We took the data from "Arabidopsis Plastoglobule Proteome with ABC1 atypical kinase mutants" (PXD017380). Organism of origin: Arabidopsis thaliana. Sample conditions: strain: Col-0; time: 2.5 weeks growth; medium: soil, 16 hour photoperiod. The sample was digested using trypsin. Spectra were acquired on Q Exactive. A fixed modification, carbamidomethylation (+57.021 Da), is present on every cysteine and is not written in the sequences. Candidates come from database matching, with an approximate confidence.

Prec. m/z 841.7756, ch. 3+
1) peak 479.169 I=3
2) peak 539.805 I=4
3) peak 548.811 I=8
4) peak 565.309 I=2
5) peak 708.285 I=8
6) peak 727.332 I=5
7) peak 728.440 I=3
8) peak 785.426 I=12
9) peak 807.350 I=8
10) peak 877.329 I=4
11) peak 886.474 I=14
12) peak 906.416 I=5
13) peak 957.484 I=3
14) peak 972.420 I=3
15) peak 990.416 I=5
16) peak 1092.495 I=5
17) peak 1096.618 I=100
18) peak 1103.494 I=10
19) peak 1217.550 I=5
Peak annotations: 1096.62 -> y11; 886.47 -> y9; 785.43 -> y8; 548.81 -> y11^2; 727.33 -> b8-H2O; 539.81 -> y11-H2O^2; 957.48 -> b10
Top hit: ADGVAETTIVDNQIPLTGPNSVVGR (confidence 60%)